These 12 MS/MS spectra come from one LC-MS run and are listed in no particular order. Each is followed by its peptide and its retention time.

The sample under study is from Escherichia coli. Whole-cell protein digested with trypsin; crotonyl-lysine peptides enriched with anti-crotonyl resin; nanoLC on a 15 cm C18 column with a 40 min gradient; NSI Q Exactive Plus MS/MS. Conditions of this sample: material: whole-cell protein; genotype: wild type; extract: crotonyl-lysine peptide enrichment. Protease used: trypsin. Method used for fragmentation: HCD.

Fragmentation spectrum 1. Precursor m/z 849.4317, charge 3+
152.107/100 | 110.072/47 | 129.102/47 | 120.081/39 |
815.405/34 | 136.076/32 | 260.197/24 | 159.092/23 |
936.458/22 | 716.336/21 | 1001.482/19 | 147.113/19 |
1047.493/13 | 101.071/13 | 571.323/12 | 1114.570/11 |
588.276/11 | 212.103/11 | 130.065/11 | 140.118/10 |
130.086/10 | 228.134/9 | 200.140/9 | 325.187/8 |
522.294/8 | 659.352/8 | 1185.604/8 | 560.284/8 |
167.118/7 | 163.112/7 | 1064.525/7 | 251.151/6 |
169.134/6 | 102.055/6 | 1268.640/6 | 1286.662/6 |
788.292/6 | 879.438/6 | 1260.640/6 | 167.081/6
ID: [Gln->pyro-Glu]-QEPLHQVWLATK[Crotonyl]QGGYHFDLK
Est. probability: 99%
Ion assignments:
147.113  y1
260.197  y2
522.294  y4
659.352  y5
879.438  y7
936.458  y8
1064.525  y9
1260.640  y10
588.276  b5
716.336  b6
815.405  b7
1001.482  b8
1114.570  b9
1185.604  b10
1286.662  b11
129.102  y1-H2O
130.086  y1-NH3
1047.493  y9-NH3
1268.640  b11-H2O
560.284  a5
200.140  int QV-CO
228.134  int QV
251.151  int LH
325.187  int K[Crotonyl]Q
101.071  imm(Q)
102.055  imm(E)
110.072  imm(H)
120.081  imm(F)
136.076  imm(Y)
159.092  imm(W)
Eluted at 46.4 min

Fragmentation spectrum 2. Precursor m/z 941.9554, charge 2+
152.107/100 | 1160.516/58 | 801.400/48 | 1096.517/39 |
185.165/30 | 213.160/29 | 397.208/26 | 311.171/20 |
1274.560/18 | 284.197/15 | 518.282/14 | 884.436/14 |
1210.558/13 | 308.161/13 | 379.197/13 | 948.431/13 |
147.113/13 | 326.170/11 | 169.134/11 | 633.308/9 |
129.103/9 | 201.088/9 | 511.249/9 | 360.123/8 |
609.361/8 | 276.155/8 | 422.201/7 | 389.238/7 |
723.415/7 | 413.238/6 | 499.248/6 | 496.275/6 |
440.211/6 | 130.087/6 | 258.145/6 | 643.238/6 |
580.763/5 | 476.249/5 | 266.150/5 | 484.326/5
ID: LVAEK[Crotonyl]NPDM[Oxidation]PADELEK
Est. probability: 99%
Ion assignments:
147.113  y1
276.155  y2
389.238  y3
518.282  y4
633.308  y5
801.400  y7
948.431  y8
1160.516  y10
580.763  y10 2+
1274.560  y11
213.160  b2
284.197  b3
413.238  b4
609.361  b5
129.103  y1-H2O
130.087  y1-NH3
258.145  y2-H2O
884.436  y8-CH4SO
1096.517  y10-CH4SO
1210.558  y11-CH4SO
185.165  a2
201.088  int AE
308.161  int EK[Crotonyl]-H2O
311.171  int K[Crotonyl]N
326.170  int EK[Crotonyl]
360.123  int PDM[Oxidation]
379.197  int AEK[Crotonyl]-H2O
397.208  int AEK[Crotonyl]
422.201  int EK[Crotonyl]N-H2O
440.211  int EK[Crotonyl]N
496.275  int VAEK[Crotonyl]
511.249  int AEK[Crotonyl]N
643.238  int PDM[Oxidation]PAD
Eluted at 18.7 min

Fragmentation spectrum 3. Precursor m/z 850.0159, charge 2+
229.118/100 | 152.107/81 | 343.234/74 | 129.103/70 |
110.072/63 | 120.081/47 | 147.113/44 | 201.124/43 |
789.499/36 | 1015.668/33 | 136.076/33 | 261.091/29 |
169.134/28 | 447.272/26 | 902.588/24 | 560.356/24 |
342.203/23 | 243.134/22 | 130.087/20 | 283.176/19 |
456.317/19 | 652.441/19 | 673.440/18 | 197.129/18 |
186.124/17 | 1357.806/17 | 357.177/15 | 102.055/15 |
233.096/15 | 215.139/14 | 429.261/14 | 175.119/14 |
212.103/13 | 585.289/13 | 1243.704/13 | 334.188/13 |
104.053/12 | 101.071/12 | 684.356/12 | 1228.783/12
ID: VELENVLLHK[Crotonyl]LPVK
Est. probability: 90%
Ion assignments:
147.113  y1
343.234  y3
456.317  y4
652.441  y5
789.499  y6
902.588  y7
1015.668  y8
1228.783  y10
229.118  b2
342.203  b3
585.289  b5
684.356  b6
1243.704  b10
129.103  y1-H2O
130.087  y1-NH3
201.124  a2
169.134  int PV-CO
197.129  int PV
215.139  int EL-CO
243.134  int EL
334.188  int HK[Crotonyl]
357.177  int LEN
447.272  int LHK[Crotonyl]
560.356  int LLHK[Crotonyl]
102.055  imm(E)
110.072  imm(H)
Eluted at 45.8 min

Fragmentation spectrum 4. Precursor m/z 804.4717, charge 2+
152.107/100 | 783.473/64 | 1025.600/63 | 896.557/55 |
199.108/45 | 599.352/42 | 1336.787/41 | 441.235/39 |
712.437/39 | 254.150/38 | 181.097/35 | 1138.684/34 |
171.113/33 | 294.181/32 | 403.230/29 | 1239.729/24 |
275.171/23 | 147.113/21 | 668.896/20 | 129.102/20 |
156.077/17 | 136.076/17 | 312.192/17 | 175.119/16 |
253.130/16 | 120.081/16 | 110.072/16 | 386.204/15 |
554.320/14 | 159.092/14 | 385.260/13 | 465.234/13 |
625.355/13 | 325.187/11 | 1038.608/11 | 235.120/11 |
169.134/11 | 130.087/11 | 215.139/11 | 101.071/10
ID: ASLPTIELALK[Crotonyl]QGAK
Est. probability: 99%
Ion assignments:
147.113  y1
275.171  y3
403.230  y4
599.352  y5
712.437  y6
783.473  y7
896.557  y8
1025.600  y9
1138.684  y10
1239.729  y11
1336.787  y12
668.896  y12 2+
129.102  y1-H2O
130.087  y1-NH3
386.204  y4-NH3
254.150  b3-H2O
171.113  int PT-CO
181.097  int PT-H2O
199.108  int PT
215.139  int TI
294.181  int LPT-H2O
312.192  int LPT
325.187  int K[Crotonyl]Q
441.235  int PTIE
554.320  int PTIEL
625.355  int PTIELA
101.071  imm(Q)
Eluted at 41.5 min

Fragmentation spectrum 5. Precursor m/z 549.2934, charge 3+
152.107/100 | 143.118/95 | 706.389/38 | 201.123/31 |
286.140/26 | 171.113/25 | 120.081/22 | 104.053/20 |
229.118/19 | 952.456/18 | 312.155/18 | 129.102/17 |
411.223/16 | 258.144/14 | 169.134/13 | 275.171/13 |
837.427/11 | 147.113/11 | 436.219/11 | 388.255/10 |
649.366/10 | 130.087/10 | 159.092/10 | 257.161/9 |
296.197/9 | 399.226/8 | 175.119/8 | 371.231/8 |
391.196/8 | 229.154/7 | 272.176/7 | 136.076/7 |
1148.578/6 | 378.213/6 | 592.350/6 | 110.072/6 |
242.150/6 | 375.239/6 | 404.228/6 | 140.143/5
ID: GIDIVK[Crotonyl]DMGGGFLQK
Est. probability: 99%
Ion assignments:
147.113  y1
275.171  y2
388.255  y3
592.350  y5
649.366  y6
706.389  y7
837.427  y8
952.456  y9
1148.578  y10
171.113  b2
286.140  b3
399.226  b4
129.102  y1-H2O
130.087  y1-NH3
257.161  y2-H2O
371.231  y3-NH3
143.118  a2
258.144  a3
201.123  int ID-CO
229.118  int ID
242.150  int LQ
296.197  int VK[Crotonyl]
312.155  int K[Crotonyl]D
411.223  int VK[Crotonyl]D
104.053  imm(M)
120.081  imm(F)
Eluted at 43.8 min

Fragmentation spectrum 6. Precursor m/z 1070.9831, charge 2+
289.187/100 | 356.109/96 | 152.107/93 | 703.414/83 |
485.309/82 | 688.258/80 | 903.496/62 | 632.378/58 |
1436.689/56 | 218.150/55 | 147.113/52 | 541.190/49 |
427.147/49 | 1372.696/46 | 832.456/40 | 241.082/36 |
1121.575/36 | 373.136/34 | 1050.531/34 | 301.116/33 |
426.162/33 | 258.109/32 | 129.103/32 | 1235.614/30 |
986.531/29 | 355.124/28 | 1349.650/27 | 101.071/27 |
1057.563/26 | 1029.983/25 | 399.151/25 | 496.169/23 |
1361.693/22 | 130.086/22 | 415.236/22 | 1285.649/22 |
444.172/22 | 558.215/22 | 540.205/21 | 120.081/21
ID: QEDANFSNNAM[Oxidation]AEAFK[Crotonyl]AAK
Est. probability: 99%
Ion assignments:
147.113  y1
218.150  y2
289.187  y3
485.309  y4
632.378  y5
703.414  y6
832.456  y7
903.496  y8
1050.531  y9
1121.575  y10
1235.614  y11
1349.650  y12
1436.689  y13
258.109  b2
373.136  b3
444.172  b4
558.215  b5
129.103  y1-H2O
130.086  y1-NH3
986.531  y9-CH4SO
1057.563  y10-CH4SO
1285.649  y12-CH4SO
1372.696  y13-CH4SO
241.082  b2-NH3
355.124  b3-H2O
356.109  b3-NH3
426.162  b4-H2O
427.147  b4-NH3
540.205  b5-H2O
541.190  b5-NH3
688.258  b6-NH3
101.071  a1
301.116  int DAN
415.236  int AFK[Crotonyl]
120.081  imm(F)
Eluted at 22.5 min

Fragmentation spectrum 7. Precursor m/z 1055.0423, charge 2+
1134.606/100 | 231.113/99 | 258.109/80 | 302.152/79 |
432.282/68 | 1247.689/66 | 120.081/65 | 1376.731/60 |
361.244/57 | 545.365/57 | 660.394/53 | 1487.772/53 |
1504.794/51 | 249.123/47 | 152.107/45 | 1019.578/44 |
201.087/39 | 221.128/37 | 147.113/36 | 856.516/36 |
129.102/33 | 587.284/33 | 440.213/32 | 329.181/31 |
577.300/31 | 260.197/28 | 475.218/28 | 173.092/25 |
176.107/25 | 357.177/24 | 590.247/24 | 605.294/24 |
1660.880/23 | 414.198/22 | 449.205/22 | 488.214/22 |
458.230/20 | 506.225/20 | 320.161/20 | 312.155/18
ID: FTAEGVQEIDYK[Crotonyl]DIATLK
Est. probability: 99%
Ion assignments:
147.113  y1
260.197  y2
361.244  y3
432.282  y4
545.365  y5
660.394  y6
856.516  y7
1019.578  y8
1134.606  y9
1247.689  y10
1376.731  y11
1504.794  y12
1660.880  y14
249.123  b2
320.161  b3
449.205  b4
506.225  b5
605.294  b6
129.102  y1-H2O
1487.772  y12-NH3
231.113  b2-H2O
302.152  b3-H2O
488.214  b5-H2O
587.284  b6-H2O
221.128  a2
577.300  a6
173.092  int TA
201.087  int AE
258.109  int QE
312.155  int K[Crotonyl]D
357.177  int VQE
414.198  int EGVQ
475.218  int DYK[Crotonyl]
590.247  int DYK[Crotonyl]D
120.081  imm(F)
Eluted at 41.2 min

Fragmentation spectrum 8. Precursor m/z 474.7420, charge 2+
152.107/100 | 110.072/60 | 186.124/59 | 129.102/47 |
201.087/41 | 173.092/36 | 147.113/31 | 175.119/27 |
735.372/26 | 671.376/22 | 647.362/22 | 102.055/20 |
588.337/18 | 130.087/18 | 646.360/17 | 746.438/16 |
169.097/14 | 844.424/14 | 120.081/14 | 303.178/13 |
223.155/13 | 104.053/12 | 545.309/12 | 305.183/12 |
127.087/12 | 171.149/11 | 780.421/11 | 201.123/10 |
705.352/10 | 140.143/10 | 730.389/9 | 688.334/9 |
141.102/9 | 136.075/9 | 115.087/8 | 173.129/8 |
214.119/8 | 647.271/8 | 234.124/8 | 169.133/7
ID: NVM[Oxidation]SK[Crotonyl]TGK
Est. probability: 90%
Ion assignments:
147.113  y1
305.183  y3
588.337  y5
735.372  y6
214.119  b2
129.102  y1-H2O
130.087  y1-NH3
671.376  y6-CH4SO
186.124  a2
104.053  imm(M)
Eluted at 3.5 min

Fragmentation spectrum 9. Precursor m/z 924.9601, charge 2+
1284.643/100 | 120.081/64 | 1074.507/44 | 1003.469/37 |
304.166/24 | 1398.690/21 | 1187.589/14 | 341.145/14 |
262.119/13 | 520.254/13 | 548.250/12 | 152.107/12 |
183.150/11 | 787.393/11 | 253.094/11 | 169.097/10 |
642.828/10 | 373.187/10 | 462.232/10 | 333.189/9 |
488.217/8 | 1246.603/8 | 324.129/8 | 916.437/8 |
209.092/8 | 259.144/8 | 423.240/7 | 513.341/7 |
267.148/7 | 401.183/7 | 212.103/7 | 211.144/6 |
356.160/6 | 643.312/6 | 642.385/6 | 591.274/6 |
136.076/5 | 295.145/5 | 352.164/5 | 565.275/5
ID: VGFFNPIASEK[Crotonyl]EEGTR
Est. probability: 99%
Ion assignments:
333.189  y3
462.232  y4
591.274  y5
787.393  y6
916.437  y7
1003.469  y8
1074.507  y9
1187.589  y10
1284.643  y11
642.828  y11 2+
1398.690  y12
304.166  b3
565.275  b5
548.250  b5-NH3
183.150  int PI-CO
211.144  int PI
212.103  int NP
262.119  int FN
267.148  int FF-CO
295.145  int FF
352.164  int GFF
120.081  imm(F)
Eluted at 36.4 min

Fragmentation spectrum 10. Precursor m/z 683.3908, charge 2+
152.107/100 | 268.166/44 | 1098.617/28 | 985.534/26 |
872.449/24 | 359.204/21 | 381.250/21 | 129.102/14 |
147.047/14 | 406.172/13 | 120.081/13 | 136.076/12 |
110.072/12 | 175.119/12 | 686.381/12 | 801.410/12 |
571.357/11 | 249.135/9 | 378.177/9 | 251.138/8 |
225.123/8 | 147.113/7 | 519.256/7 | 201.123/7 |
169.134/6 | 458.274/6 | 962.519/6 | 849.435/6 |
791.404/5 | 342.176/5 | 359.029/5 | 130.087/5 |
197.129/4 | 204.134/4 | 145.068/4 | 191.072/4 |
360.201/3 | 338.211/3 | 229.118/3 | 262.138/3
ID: AK[Crotonyl]LLADDIVPSR
Est. probability: 99%
Ion assignments:
175.119  y1
359.204  y3
458.274  y4
571.357  y5
686.381  y6
801.410  y7
872.449  y8
985.534  y9
1098.617  y10
268.166  b2
381.250  b3
342.176  y3-NH3
251.138  b2-NH3
169.134  int VP-CO
197.129  int VP
201.123  int DI-CO
229.118  int DI
Eluted at 30.2 min

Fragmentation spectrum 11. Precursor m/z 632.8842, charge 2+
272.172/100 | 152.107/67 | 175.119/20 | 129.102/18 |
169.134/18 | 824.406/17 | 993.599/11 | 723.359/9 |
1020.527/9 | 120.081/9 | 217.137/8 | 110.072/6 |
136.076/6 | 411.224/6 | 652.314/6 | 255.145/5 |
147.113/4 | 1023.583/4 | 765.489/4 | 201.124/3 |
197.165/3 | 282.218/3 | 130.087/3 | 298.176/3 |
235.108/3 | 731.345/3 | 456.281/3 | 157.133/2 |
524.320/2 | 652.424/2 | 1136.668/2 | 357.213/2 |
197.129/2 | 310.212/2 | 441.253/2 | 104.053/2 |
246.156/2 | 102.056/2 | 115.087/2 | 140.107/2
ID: KIDVK[Crotonyl]ILDPR
Est. probability: 99%
Ion assignments:
175.119  y1
272.172  y2
1023.583  y8
1136.668  y9
357.213  b3
456.281  b4
765.489  b6
993.599  b8
255.145  y2-NH3
282.218  int K[Crotonyl]I-CO
310.212  int K[Crotonyl]I
411.224  int DVK[Crotonyl]
Eluted at 24.5 min

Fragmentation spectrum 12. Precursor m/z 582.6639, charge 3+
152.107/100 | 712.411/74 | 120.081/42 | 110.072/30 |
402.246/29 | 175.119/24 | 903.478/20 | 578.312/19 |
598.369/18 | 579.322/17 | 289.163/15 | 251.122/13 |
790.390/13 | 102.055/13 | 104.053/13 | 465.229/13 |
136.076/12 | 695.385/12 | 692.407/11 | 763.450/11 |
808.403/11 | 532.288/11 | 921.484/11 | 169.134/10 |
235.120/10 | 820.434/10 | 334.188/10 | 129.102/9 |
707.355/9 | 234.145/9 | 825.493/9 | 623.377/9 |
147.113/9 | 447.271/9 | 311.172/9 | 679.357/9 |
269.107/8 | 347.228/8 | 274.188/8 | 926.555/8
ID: IPVHMIETINK[Crotonyl]LNR
Est. probability: 99%
Ion assignments:
175.119  y1
289.163  y2
402.246  y3
598.369  y4
712.411  y5
825.493  y6
926.555  y7
447.271  b4
578.312  b5
820.434  b7
921.484  b8
695.385  y5-NH3
903.478  b8-H2O
269.107  int HM
311.172  int NK[Crotonyl]
334.188  int PVH
465.229  int PVHM
707.355  int PVHMIE
102.055  imm(E)
104.053  imm(M)
110.072  imm(H)
Eluted at 32.2 min